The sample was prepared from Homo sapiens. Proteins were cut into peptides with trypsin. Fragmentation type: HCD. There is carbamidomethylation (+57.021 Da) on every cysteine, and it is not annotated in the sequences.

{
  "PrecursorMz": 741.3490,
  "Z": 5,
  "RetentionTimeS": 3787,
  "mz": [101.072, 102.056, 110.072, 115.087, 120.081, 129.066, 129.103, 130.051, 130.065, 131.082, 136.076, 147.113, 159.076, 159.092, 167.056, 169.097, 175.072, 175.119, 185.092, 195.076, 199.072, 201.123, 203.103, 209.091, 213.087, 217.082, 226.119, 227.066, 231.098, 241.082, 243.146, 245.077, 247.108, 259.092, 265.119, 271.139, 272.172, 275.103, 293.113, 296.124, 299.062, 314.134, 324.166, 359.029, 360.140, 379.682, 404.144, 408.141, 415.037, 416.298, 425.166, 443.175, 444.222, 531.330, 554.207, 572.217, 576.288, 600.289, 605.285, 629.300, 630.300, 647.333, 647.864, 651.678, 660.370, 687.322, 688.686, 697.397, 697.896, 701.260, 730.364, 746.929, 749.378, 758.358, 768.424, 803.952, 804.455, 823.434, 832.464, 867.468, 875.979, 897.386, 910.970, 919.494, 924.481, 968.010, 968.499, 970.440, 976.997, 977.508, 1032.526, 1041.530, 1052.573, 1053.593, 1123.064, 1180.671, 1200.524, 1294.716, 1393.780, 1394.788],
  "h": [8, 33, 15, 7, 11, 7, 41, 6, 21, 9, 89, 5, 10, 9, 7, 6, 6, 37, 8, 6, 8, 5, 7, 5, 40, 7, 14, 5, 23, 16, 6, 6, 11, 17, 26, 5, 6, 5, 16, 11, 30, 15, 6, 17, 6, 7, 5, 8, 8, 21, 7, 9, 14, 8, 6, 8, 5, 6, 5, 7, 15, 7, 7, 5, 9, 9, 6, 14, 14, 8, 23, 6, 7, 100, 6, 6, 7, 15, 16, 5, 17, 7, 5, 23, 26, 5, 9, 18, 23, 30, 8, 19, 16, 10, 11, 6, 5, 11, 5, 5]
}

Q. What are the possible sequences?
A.
  ASERWQPDTEEEYEDSSGNVVNKKTYEDLKR	almost certain

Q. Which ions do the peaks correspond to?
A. {"b6": 758.358, "immonium Y": 136.076, "internal PD": 213.087, "y1": 175.119, "immonium E": 102.056, "y7": 924.481, "internal TY": 265.119, "internal TE": 231.098, "y16++": 919.494, "a6": 730.364, "y17++": 976.997, "y3": 416.298, "y18++": 1041.530, "b8": 970.440, "internal EE": 259.092, "y15++": 875.979, "y8": 1052.573, "y14++": 832.464, "internal EY": 293.113, "internal EE-H2O": 241.082, "y6": 823.434, "internal PDT": 314.134, "b5": 630.300, "internal QP": 226.119, "b4": 444.222, "y11++ M+1": 697.896, "y11++": 697.397, "internal TY-H2O": 247.108, "internal PDT-H2O": 296.124, "y19++": 1123.064, "y10": 1294.716, "b2": 159.076, "immonium W": 159.092, "y5": 660.370, "y17-NH3++": 968.499, "internal PDTE": 443.175, "a2": 131.082, "internal SE-H2O": 199.072, "internal PD-CO": 185.092, "internal PDTEEE": 701.260, "internal PDTEE": 572.217, "immonium Q": 101.072, "y18-H2O++": 1032.526, "y4": 531.330, "internal YED": 408.141, "internal SE": 217.082, "y10++": 647.864, "internal TE-CO": 203.103, "y13++ M+1": 804.455, "b6++": 379.682, "y13++": 803.952, "internal ED": 245.077, "y12++": 746.929, "internal NK": 243.146, "internal SS": 175.072, "y9": 1180.671, "internal ERWQ": 600.289, "internal TEE": 360.140, "y16-NH3++": 910.970, "internal ED-H2O": 227.066, "b10": 1200.524, "internal EY-H2O": 275.103, "y17-H2O++": 968.010, "y11 M+1": 1394.788, "y11": 1393.780, "y17+++": 651.678, "y15-NH3++": 867.468, "internal GNV": 271.139}